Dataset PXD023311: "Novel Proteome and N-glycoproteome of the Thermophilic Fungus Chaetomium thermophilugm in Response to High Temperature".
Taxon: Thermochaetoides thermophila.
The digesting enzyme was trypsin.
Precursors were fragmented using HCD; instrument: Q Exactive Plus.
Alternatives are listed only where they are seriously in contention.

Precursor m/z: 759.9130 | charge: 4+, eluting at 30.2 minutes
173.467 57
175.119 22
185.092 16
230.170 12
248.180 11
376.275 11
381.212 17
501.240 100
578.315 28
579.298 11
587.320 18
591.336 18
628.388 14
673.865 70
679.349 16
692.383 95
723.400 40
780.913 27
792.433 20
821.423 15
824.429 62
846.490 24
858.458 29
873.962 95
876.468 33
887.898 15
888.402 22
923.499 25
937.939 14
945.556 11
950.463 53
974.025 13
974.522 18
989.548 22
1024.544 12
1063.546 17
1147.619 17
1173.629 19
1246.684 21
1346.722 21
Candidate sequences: {"[TMT6plex]-M[Oxidation]TITPSLTTVVSDVPYLK[TMT6plex]DPNDR": 0.99}
Modifications: a TMT 6/10/11-plex tag on the N-terminus, oxidation on M1 and a TMT 6/10/11-plex tag on K18; Formula: C128[13C]8H224N30[15N]2O43S; Precursor mass error: -0.9 ppm; Explained intensity: 68%; Cleavages seen: 13 of 22; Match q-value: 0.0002; Protein: Cellobiose dehydrogenase-like protein (CTHT_0022390, G0S434); Observed mass: 3035.623 Da; Residues whose order the peaks leave open: M1-I3, P5-S6, P15-D19, P20-D22
Identified fragments: y1 = 175.119 | internal PS = 185.092 | cleaved tag = 230.170 | y4 = 501.240 | b3 = 591.336 | b4-CH4SO = 628.388 | y9^2 = 673.865 | b4 = 692.383 | y10^2 = 723.400 | y11^2 = 780.913 | y12^2 = 824.429 | internal PYLK[TMT6plex]D = 846.490 | b6-H2O = 858.458 | y13^2 = 873.962 | b6 = 876.468 | y14^2 = 923.499 | y15^2 = 974.025 | y15^2 13C = 974.522 | b7 = 989.548 | y16^2 = 1024.544 | b9-H2O = 1173.629 | y9 = 1346.722